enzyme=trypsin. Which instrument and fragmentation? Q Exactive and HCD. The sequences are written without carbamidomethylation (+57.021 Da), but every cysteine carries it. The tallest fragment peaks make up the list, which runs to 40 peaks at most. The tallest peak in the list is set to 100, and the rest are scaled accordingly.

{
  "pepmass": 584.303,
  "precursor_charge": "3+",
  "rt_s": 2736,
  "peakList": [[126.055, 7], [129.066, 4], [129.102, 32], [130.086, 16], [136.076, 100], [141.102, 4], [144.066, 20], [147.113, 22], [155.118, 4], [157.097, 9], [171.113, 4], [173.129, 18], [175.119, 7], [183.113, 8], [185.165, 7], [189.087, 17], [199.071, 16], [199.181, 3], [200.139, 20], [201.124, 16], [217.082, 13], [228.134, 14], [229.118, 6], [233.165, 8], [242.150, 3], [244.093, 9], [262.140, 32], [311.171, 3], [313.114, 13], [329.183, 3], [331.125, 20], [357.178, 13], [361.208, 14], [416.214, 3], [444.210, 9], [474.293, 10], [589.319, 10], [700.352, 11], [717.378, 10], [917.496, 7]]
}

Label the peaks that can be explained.
129.066: GA internal, 129.102: y(1)-H2O, 130.086: y(1)-NH3, 136.076: imm. Y, 147.113: y(1), 157.097: VG internal, 173.129: SL-CO internal, 183.113: SL-H2O internal, 189.087: a(2), 199.071: b(2)-H2O, 200.139: NI-CO internal, 201.124: SL internal, 217.082: b(2), 228.134: NI internal, 229.118: DL internal, 242.150: LQ internal, 244.093: QD internal, 262.140: y(2), 311.171: TNI-H2O internal, 313.114: b(3)-H2O, 329.183: TNI internal, 331.125: b(3), 357.178: LQD internal, 361.208: y(3), 416.214: a(4), 444.210: b(4), 474.293: y(4), 589.319: y(5), 700.352: y(6)-NH3, 717.378: y(6), 917.496: y(8)

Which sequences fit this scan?
DTNIVGAYSLQDLVDK - 0.99

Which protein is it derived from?
6-phosphogluconate dehydrogenase, decarboxylating (gnd, A0AAW4ALD8), residues 48 to 63.

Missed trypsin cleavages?
Count: 0.